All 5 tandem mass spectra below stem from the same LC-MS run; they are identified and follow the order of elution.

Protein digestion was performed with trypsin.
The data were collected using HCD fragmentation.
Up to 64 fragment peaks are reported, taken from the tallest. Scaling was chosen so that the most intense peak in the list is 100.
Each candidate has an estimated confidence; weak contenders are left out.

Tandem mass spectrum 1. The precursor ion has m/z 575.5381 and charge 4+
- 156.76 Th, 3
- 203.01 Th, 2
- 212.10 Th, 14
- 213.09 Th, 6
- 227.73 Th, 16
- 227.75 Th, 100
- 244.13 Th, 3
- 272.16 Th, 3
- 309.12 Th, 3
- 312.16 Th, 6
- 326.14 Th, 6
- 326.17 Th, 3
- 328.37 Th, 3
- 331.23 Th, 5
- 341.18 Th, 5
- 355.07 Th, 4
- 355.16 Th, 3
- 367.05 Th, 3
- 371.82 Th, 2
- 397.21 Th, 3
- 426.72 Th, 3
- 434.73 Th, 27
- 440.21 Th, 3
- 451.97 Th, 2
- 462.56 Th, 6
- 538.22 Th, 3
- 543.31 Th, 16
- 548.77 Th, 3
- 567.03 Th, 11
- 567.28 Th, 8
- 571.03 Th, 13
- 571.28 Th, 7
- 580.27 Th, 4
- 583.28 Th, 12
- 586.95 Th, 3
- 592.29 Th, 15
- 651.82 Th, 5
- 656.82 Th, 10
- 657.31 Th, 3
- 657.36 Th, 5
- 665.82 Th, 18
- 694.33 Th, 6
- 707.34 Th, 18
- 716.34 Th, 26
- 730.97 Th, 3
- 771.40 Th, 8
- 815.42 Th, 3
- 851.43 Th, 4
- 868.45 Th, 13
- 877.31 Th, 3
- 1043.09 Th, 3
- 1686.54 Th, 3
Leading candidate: KPNTVSTSHSGSFTPNNPDLAK
Certainty: strong
Elemental formula: C98H155N29O35
Calculated mass: 2298.1240 Da
Explained intensity: 53%
Annotated peaks:
- 156.76 Th, 3 (?)
- 203.01 Th, 2 (?)
- 212.10 Th, 14 (internal PN)
- 213.09 Th, 6 (internal PD)
- 227.73 Th, 16 (?)
- 227.75 Th, 100 (?)
- 244.13 Th, 3 (?)
- 272.16 Th, 3 (y5++)
- 309.12 Th, 3 (?)
- 312.16 Th, 6 (?)
- 326.14 Th, 6 (internal TSH)
- 326.17 Th, 3 (internal PDL)
- 328.37 Th, 3 (?)
- 331.23 Th, 5 (y3)
- 341.18 Th, 5 (?)
- 355.07 Th, 4 (?)
- 355.16 Th, 3 (?)
- 367.05 Th, 3 (?)
- 371.82 Th, 2 (?)
- 397.21 Th, 3 (internal PDLA)
- 426.72 Th, 3 (?)
- 434.73 Th, 27 (y8++)
- 440.21 Th, 3 (?)
- 451.97 Th, 2 (?)
- 462.56 Th, 6 (?)
- 538.22 Th, 3 (internal PNNPD)
- 543.31 Th, 16 (y5)
- 548.77 Th, 3 (b11++)
- 567.03 Th, 11 (?)
- 567.28 Th, 8 (?)
- 571.03 Th, 13 (prec-H2O++++)
- 571.28 Th, 7 (prec-NH3++++)
- 580.27 Th, 4 (?)
- 583.28 Th, 12 (b12-H2O++)
- 586.95 Th, 3 (?)
- 592.29 Th, 15 (b12++)
- 651.82 Th, 5 (?)
- 656.82 Th, 10 (b13-H2O++)
- 657.31 Th, 3 (b13-NH3++)
- 657.36 Th, 5 (y6)
- 665.82 Th, 18 (b13++)
- 694.33 Th, 6 (?)
- 707.34 Th, 18 (b14-H2O++)
- 716.34 Th, 26 (b14++)
- 730.97 Th, 3 (?)
- 771.40 Th, 8 (y7)
- 815.42 Th, 3 (b8)
- 851.43 Th, 4 (y8-NH3)
- 868.45 Th, 13 (y8)
- 877.31 Th, 3 (?)
- 1043.09 Th, 3 (?)
- 1686.54 Th, 3 (?)

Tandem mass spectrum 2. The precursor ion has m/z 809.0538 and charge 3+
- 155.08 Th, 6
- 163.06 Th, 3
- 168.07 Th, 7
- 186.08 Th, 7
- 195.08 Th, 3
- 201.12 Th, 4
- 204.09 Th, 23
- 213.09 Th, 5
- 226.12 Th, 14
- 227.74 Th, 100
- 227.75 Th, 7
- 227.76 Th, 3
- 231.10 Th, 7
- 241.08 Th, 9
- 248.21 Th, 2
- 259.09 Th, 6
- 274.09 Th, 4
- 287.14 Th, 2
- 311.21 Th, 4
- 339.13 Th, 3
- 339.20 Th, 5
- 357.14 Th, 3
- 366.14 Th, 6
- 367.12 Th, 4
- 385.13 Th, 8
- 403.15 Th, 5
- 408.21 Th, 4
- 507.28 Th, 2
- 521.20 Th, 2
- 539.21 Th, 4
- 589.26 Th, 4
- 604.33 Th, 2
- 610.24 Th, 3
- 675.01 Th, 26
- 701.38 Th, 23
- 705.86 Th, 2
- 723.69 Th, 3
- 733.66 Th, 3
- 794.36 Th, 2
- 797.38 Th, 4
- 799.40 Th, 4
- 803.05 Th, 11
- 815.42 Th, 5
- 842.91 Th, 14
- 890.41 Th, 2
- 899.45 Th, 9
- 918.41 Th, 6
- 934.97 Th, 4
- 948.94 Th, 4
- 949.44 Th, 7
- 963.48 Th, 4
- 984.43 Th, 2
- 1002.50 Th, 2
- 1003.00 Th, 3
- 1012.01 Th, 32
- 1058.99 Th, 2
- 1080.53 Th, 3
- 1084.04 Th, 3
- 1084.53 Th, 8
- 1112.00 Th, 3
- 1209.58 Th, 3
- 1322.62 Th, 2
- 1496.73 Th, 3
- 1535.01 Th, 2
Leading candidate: EEGSPGALSTSTVEGAHNPPVSSSK
Certainty: very strong
Elemental formula: C100H161N29O41
Calculated mass: 2424.1405 Da
Explained intensity: 40%
Annotated peaks:
- 155.08 Th, 6 (?)
- 163.06 Th, 3 (?)
- 168.07 Th, 7 (?)
- 186.08 Th, 7 (?)
- 195.08 Th, 3 (?)
- 201.12 Th, 4 (?)
- 204.09 Th, 23 (?)
- 213.09 Th, 5 (?)
- 226.12 Th, 14 (internal PGA)
- 227.74 Th, 100 (?)
- 227.75 Th, 7 (?)
- 227.76 Th, 3 (?)
- 231.10 Th, 7 (a2)
- 241.08 Th, 9 (b2-H2O)
- 248.21 Th, 2 (?)
- 259.09 Th, 6 (b2)
- 274.09 Th, 4 (?)
- 287.14 Th, 2 (?)
- 311.21 Th, 4 (?)
- 339.13 Th, 3 (?)
- 339.20 Th, 5 (internal PGAL)
- 357.14 Th, 3 (?)
- 366.14 Th, 6 (?)
- 367.12 Th, 4 (?)
- 385.13 Th, 8 (b4-H2O)
- 403.15 Th, 5 (b4)
- 408.21 Th, 4 (y4)
- 507.28 Th, 2 (y5)
- 521.20 Th, 2 (?)
- 539.21 Th, 4 (b6-H2O)
- 589.26 Th, 4 (?)
- 604.33 Th, 2 (y6)
- 610.24 Th, 3 (b7-H2O)
- 675.01 Th, 26 (?)
- 701.38 Th, 23 (y7)
- 705.86 Th, 2 (?)
- 723.69 Th, 3 (?)
- 733.66 Th, 3 (?)
- 794.36 Th, 2 (?)
- 797.38 Th, 4 (?)
- 799.40 Th, 4 (y16++)
- 803.05 Th, 11 (prec-H2O+++)
- 815.42 Th, 5 (y8)
- 842.91 Th, 14 (y17++)
- 890.41 Th, 2 (?)
- 899.45 Th, 9 (y18++)
- 918.41 Th, 6 (?)
- 934.97 Th, 4 (y19++)
- 948.94 Th, 4 (?)
- 949.44 Th, 7 (?)
- 963.48 Th, 4 (y20++)
- 984.43 Th, 2 (?)
- 1002.50 Th, 2 (?)
- 1003.00 Th, 3 (y21-H2O++)
- 1012.01 Th, 32 (y21++)
- 1058.99 Th, 2 (?)
- 1080.53 Th, 3 (y11)
- 1084.04 Th, 3 (y23++)
- 1084.53 Th, 8 (?)
- 1112.00 Th, 3 (?)
- 1209.58 Th, 3 (y12)
- 1322.62 Th, 2 (?)
- 1496.73 Th, 3 (y15)
- 1535.01 Th, 2 (?)

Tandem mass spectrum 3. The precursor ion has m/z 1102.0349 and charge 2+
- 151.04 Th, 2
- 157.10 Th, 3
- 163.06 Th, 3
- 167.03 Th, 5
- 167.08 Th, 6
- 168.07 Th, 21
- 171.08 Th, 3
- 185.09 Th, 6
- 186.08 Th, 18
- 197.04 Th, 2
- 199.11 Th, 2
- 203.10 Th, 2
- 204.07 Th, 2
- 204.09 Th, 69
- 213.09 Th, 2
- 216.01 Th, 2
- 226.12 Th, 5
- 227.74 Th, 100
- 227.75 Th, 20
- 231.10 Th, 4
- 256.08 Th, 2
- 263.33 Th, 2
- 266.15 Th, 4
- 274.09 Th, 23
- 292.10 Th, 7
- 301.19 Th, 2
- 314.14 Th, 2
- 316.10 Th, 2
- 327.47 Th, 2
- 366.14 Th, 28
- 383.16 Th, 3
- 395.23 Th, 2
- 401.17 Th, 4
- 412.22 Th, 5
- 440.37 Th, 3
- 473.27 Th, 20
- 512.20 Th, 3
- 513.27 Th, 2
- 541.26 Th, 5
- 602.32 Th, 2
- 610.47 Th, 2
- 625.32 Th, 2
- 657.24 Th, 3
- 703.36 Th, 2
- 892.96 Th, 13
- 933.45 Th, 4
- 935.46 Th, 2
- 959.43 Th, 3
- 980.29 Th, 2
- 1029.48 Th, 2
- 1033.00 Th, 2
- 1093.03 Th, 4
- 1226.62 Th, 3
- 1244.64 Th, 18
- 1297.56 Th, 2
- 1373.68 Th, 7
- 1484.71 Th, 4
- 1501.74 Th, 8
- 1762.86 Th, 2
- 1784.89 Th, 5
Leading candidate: ETSTPSVQEPTLTETEPQTK
Certainty: strong
Elemental formula: C92H151N23O39
Calculated mass: 2202.0540 Da
Explained intensity: 23%
Annotated peaks:
- 151.04 Th, 2 (?)
- 157.10 Th, 3 (?)
- 163.06 Th, 3 (?)
- 167.03 Th, 5 (?)
- 167.08 Th, 6 (?)
- 168.07 Th, 21 (?)
- 171.08 Th, 3 (?)
- 185.09 Th, 6 (?)
- 186.08 Th, 18 (?)
- 197.04 Th, 2 (?)
- 199.11 Th, 2 (?)
- 203.10 Th, 2 (a2)
- 204.07 Th, 2 (?)
- 204.09 Th, 69 (?)
- 213.09 Th, 2 (b2-H2O)
- 216.01 Th, 2 (?)
- 226.12 Th, 5 (?)
- 227.74 Th, 100 (?)
- 227.75 Th, 20 (?)
- 231.10 Th, 4 (b2)
- 256.08 Th, 2 (?)
- 263.33 Th, 2 (?)
- 266.15 Th, 4 (?)
- 274.09 Th, 23 (?)
- 292.10 Th, 7 (?)
- 301.19 Th, 2 (?)
- 314.14 Th, 2 (?)
- 316.10 Th, 2 (?)
- 327.47 Th, 2 (?)
- 366.14 Th, 28 (?)
- 383.16 Th, 3 (?)
- 395.23 Th, 2 (?)
- 401.17 Th, 4 (b4-H2O)
- 412.22 Th, 5 (internal PSVQ)
- 440.37 Th, 3 (?)
- 473.27 Th, 20 (y4)
- 512.20 Th, 3 (?)
- 513.27 Th, 2 (?)
- 541.26 Th, 5 (internal PSVQE)
- 602.32 Th, 2 (y5)
- 610.47 Th, 2 (?)
- 625.32 Th, 2 (?)
- 657.24 Th, 3 (?)
- 703.36 Th, 2 (y6)
- 892.96 Th, 13 (y16++)
- 933.45 Th, 4 (y8)
- 935.46 Th, 2 (?)
- 959.43 Th, 3 (b9)
- 980.29 Th, 2 (?)
- 1029.48 Th, 2 (?)
- 1033.00 Th, 2 (?)
- 1093.03 Th, 4 (prec-H2O++)
- 1226.62 Th, 3 (y11-H2O)
- 1244.64 Th, 18 (y11)
- 1297.56 Th, 2 (?)
- 1373.68 Th, 7 (y12)
- 1484.71 Th, 4 (y13-NH3)
- 1501.74 Th, 8 (y13)
- 1762.86 Th, 2 (?)
- 1784.89 Th, 5 (y16)

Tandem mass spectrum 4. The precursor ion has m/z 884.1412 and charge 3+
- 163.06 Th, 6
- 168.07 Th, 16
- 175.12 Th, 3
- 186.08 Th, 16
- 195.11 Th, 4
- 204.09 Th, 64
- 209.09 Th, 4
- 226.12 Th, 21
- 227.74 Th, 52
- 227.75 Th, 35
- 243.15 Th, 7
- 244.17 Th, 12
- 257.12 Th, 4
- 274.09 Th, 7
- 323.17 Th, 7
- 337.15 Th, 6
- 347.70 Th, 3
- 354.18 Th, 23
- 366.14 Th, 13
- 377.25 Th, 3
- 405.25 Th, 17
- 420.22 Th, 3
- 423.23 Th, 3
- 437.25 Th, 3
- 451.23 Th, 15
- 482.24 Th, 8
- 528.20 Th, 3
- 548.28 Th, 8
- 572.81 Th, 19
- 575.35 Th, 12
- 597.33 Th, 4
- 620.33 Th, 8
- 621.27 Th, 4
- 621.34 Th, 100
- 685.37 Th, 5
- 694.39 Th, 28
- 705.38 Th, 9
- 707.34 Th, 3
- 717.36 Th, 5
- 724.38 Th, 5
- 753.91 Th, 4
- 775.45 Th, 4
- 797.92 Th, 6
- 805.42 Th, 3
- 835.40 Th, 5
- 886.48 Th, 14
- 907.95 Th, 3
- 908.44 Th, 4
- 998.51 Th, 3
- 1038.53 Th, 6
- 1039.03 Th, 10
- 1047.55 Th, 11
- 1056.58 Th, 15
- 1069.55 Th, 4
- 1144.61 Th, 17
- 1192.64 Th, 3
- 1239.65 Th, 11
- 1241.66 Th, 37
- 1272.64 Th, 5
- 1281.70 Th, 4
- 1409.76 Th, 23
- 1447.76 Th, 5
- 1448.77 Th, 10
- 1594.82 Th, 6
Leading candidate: GLPPPLPQQQPQQPPPQQPPQQPK
Certainty: strong
Elemental formula: C120H188N34O34
Calculated mass: 2649.4027 Da
Explained intensity: 52%
Annotated peaks:
- 163.06 Th, 6 (?)
- 168.07 Th, 16 (?)
- 175.12 Th, 3 (?)
- 186.08 Th, 16 (?)
- 195.11 Th, 4 (?)
- 204.09 Th, 64 (?)
- 209.09 Th, 4 (?)
- 226.12 Th, 21 (?)
- 227.74 Th, 52 (?)
- 227.75 Th, 35 (?)
- 243.15 Th, 7 (?)
- 244.17 Th, 12 (y2)
- 257.12 Th, 4 (?)
- 274.09 Th, 7 (?)
- 323.17 Th, 7 (internal QPP)
- 337.15 Th, 6 (?)
- 347.70 Th, 3 (y6++)
- 354.18 Th, 23 (internal PQQ)
- 366.14 Th, 13 (?)
- 377.25 Th, 3 (?)
- 405.25 Th, 17 (internal LPPP)
- 420.22 Th, 3 (internal QPPP)
- 423.23 Th, 3 (?)
- 437.25 Th, 3 (?)
- 451.23 Th, 15 (internal PQQP)
- 482.24 Th, 8 (internal PQQQ)
- 528.20 Th, 3 (?)
- 548.28 Th, 8 (internal PQQPP)
- 572.81 Th, 19 (y10++)
- 575.35 Th, 12 (b6)
- 597.33 Th, 4 (y5)
- 620.33 Th, 8 (?)
- 621.27 Th, 4 (?)
- 621.34 Th, 100 (y11++)
- 685.37 Th, 5 (y12++)
- 694.39 Th, 28 (y6)
- 705.38 Th, 9 (?)
- 707.34 Th, 3 (internal PQQQPQ)
- 717.36 Th, 5 (?)
- 724.38 Th, 5 (?)
- 753.91 Th, 4 (?)
- 775.45 Th, 4 (?)
- 797.92 Th, 6 (y14++)
- 805.42 Th, 3 (y7-NH3)
- 835.40 Th, 5 (?)
- 886.48 Th, 14 (?)
- 907.95 Th, 3 (?)
- 908.44 Th, 4 (?)
- 998.51 Th, 3 (?)
- 1038.53 Th, 6 (y18++)
- 1039.03 Th, 10 (y18++ 13C)
- 1047.55 Th, 11 (y9)
- 1056.58 Th, 15 (b10)
- 1069.55 Th, 4 (?)
- 1144.61 Th, 17 (y10)
- 1192.64 Th, 3 (?)
- 1239.65 Th, 11 (?)
- 1241.66 Th, 37 (y11)
- 1272.64 Th, 5 (?)
- 1281.70 Th, 4 (b12)
- 1409.76 Th, 23 (b13)
- 1447.76 Th, 5 (?)
- 1448.77 Th, 10 (?)
- 1594.82 Th, 6 (y14)

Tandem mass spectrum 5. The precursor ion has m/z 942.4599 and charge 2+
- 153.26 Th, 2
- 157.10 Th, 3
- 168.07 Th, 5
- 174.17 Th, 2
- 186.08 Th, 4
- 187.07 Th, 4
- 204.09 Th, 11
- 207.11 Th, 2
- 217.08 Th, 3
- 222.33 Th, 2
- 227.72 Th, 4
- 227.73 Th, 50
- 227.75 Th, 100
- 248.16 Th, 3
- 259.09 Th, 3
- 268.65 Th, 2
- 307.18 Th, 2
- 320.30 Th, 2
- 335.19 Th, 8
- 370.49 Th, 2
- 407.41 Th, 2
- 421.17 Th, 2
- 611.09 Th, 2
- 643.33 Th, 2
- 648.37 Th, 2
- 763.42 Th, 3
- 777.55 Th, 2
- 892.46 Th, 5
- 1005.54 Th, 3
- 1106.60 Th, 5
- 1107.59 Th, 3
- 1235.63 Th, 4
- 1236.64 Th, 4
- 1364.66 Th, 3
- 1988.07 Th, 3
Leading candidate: VGESFEETLEETVVSTK
Certainty: strong
Elemental formula: C81H130N18O33
Calculated mass: 1882.9048 Da
Explained intensity: 16%
Annotated peaks:
- 153.26 Th, 2 (?)
- 157.10 Th, 3 (b2)
- 168.07 Th, 5 (?)
- 174.17 Th, 2 (?)
- 186.08 Th, 4 (?)
- 187.07 Th, 4 (?)
- 204.09 Th, 11 (?)
- 207.11 Th, 2 (?)
- 217.08 Th, 3 (?)
- 222.33 Th, 2 (?)
- 227.72 Th, 4 (?)
- 227.73 Th, 50 (?)
- 227.75 Th, 100 (?)
- 248.16 Th, 3 (y2)
- 259.09 Th, 3 (?)
- 268.65 Th, 2 (?)
- 307.18 Th, 2 (?)
- 320.30 Th, 2 (?)
- 335.19 Th, 8 (y3)
- 370.49 Th, 2 (?)
- 407.41 Th, 2 (?)
- 421.17 Th, 2 (?)
- 611.09 Th, 2 (?)
- 643.33 Th, 2 (?)
- 648.37 Th, 2 (?)
- 763.42 Th, 3 (y7)
- 777.55 Th, 2 (?)
- 892.46 Th, 5 (y8)
- 1005.54 Th, 3 (y9)
- 1106.60 Th, 5 (y10)
- 1107.59 Th, 3 (?)
- 1235.63 Th, 4 (y11)
- 1236.64 Th, 4 (y11 13C)
- 1364.66 Th, 3 (y12)
- 1988.07 Th, 3 (?)